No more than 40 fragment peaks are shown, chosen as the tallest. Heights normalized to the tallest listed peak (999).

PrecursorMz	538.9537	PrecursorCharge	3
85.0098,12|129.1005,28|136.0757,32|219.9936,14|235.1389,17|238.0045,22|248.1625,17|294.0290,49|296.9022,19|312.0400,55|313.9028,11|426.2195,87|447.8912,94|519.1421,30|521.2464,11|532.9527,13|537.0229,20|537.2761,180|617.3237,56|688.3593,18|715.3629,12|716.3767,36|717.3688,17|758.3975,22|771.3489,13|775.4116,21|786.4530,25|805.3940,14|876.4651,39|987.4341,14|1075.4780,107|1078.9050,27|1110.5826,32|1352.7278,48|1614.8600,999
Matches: {"VYKNPHTGELVETK": 0.90}
PTMs: none
Formula: C72H115N19O23
Error: -1.3 ppm
Explained intensity: 55%
Bonds covered: 6 of 13
Residues the ladder does not order: K3-N4, P5-H6, G8-E12, T13-K14
Labelled peaks: Imm-Y = 136.0757, y2+ = 248.1625, p-H2O+++ = 532.9527, y13++ = 758.3975, y7+ = 775.4116, y8+ = 876.4651, y10+ = 1110.5826, y12+ = 1352.7278, p+ = 1614.8600

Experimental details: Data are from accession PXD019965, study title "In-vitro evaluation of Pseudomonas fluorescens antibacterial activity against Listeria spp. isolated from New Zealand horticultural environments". organism=Pseudomonas fluorescens. Sample conditions: material: cells; medium: BHI broth; time: 24 h growth; extract: whole-cell lysate, tryptic digest. Proteolytic enzyme: trypsin. MS/MS acquired on TripleTOF 6600.